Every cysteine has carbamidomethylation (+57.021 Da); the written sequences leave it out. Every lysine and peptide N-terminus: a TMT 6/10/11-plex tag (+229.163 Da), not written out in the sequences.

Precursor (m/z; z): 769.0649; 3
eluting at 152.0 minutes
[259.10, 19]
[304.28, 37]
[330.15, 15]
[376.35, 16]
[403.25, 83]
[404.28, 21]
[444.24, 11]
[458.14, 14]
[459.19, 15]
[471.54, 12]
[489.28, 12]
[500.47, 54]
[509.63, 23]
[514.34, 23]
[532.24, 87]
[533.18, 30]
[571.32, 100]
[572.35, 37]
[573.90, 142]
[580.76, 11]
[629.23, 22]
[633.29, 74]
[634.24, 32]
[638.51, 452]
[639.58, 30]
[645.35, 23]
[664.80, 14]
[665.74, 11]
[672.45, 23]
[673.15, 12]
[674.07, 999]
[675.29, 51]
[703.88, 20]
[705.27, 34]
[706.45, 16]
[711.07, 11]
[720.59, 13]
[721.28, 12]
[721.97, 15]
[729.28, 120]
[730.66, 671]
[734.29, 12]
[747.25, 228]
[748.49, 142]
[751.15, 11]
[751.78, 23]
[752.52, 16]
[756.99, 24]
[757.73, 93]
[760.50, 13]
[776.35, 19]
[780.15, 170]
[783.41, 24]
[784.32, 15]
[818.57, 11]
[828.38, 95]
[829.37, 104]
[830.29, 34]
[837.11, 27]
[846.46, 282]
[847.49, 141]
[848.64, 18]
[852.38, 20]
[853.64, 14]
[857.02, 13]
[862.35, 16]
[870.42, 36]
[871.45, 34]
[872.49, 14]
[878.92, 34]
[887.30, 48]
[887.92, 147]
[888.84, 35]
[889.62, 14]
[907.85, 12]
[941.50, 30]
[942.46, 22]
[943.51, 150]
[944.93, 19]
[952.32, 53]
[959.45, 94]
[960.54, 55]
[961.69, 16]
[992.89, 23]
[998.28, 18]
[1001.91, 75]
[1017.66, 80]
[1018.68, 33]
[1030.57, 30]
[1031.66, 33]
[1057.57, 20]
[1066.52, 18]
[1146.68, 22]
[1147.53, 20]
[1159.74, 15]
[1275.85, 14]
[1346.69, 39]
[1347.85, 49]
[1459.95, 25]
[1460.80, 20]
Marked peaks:
y2 +ER 304.28
y3 +V 403.25
y4 +E 532.24
y5 +T 633.29
y6 +N 747.25
y7 +V 846.46
y8 +I 959.45
y9 +A 1030.57
b3 +IDL 571.32
b5 +PD 783.41
b6 +S 870.42
b7 +F 1017.66
b8 +E 1146.68
b8++ 573.90
b9++ +E 638.51
b10 +A 1346.69
b10++ 674.07
b11++ +I 730.66
b12++ +V 780.15
b13++ +N 837.11
b14++ +T 887.92
y6-H2O 729.28
y7-NH3 829.37
y8-H2O 941.50
b6-H2O 852.38
y7-H2O or b13-H2O++ 828.38
y3 isotope 404.28
y4 isotope 533.18
b3 isotope 572.35
y5 isotope 634.24
b5 isotope 784.32
y7-NH3 isotope 830.29
y7 isotope 847.49
y8 isotope 960.54
b7 isotope 1018.68
Sequences that fit:
1. IDLPDSFEEAIVNTEVER - confident, 99%
Chemical formula: C98[13C]4H162N23[15N]O36 | Precursor mass error: +1.8 ppm | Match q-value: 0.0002 | Protein's organism: Paratrimastix pyriformis | Precursor neutral mass: 2304.173 Da

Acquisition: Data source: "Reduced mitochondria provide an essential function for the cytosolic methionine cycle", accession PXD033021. Derived from Paratrimastix pyriformis. The sample: material: cells; tmt channels: differential centrifugation subcellular fractions (LOPIT). The enzyme used for digestion was trypsin. The fragmentation method was CID, and the measurements were made on Orbitrap Fusion. Fragment m/z values are accurate only to about 0.5.